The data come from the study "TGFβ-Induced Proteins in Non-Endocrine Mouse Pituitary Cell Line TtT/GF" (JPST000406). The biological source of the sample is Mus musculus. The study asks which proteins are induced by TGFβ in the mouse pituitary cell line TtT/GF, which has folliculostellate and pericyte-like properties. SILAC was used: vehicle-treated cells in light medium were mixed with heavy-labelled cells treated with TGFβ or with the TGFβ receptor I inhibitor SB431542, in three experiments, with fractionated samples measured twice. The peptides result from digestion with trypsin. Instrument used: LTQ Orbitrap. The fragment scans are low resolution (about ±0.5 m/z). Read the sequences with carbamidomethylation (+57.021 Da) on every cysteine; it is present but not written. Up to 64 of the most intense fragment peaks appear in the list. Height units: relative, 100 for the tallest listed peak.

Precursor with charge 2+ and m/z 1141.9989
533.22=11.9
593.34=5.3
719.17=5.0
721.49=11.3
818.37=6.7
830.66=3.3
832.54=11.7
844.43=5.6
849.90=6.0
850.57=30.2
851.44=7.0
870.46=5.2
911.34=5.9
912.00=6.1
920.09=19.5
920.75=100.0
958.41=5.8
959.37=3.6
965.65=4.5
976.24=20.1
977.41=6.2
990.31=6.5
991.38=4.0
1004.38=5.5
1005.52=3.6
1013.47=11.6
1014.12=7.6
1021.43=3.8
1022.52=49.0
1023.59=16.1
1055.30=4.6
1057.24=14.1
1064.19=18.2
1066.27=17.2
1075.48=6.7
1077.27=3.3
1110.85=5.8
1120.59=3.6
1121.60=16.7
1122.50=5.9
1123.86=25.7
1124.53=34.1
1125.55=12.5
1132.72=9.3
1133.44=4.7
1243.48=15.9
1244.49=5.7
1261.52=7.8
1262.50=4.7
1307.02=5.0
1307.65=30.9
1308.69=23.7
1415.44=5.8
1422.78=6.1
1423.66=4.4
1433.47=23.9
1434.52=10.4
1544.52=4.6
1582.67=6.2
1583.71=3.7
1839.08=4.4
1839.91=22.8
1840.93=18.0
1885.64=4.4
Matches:
- VGTGEPCCDWVGDEGAGHFVK[Label:13C(6)] | very high, 99%
Elemental formula: C91[13C]6H141N27O33S2
Mass error: +0.2 ppm
Intensity explained: 70%
Species: Mus musculus
Neutral mass: 2281.983 Da
Peak assignments:
533.22=11.9 = none
593.34=5.3 = y5
719.17=5.0 = none
721.49=11.3 = y7
818.37=6.7 = none
830.66=3.3 = none
832.54=11.7 = y8-18
844.43=5.6 = none
849.90=6.0 = none
850.57=30.2 = y8
851.44=7.0 = y8 M+1
870.46=5.2 = none
911.34=5.9 = none
912.00=6.1 = none
920.09=19.5 = none
920.75=100.0 = y16(2+)
958.41=5.8 = b9-18
959.37=3.6 = b9-18 M+1
965.65=4.5 = y9
976.24=20.1 = b9
977.41=6.2 = b9 M+1
990.31=6.5 = none
991.38=4.0 = none
1004.38=5.5 = none
1005.52=3.6 = none
1013.47=11.6 = y18(2+)
1014.12=7.6 = none
1021.43=3.8 = none
1022.52=49.0 = y10
1023.59=16.1 = y10 M+1
1055.30=4.6 = none
1057.24=14.1 = none
1064.19=18.2 = y19(2+)
1066.27=17.2 = b20(2+)
1075.48=6.7 = none
1077.27=3.3 = none
1110.85=5.8 = none
1120.59=3.6 = none
1121.60=16.7 = y11
1122.50=5.9 = y11 M+1
1123.86=25.7 = none
1124.53=34.1 = none
1125.55=12.5 = none
1132.72=9.3 = prec-18(2+)
1133.44=4.7 = none
1243.48=15.9 = b11-18
1244.49=5.7 = b11-18 M+1
1261.52=7.8 = b11
1262.50=4.7 = b11 M+1
1307.02=5.0 = none
1307.65=30.9 = y12
1308.69=23.7 = y12 M+1
1415.44=5.8 = b13-18
1422.78=6.1 = y13
1423.66=4.4 = y13 M+1
1433.47=23.9 = b13
1434.52=10.4 = b13 M+1
1544.52=4.6 = b14-18
1582.67=6.2 = y14
1583.71=3.7 = y14 M+1
1839.08=4.4 = none
1839.91=22.8 = y16
1840.93=18.0 = y16 M+1
1885.64=4.4 = none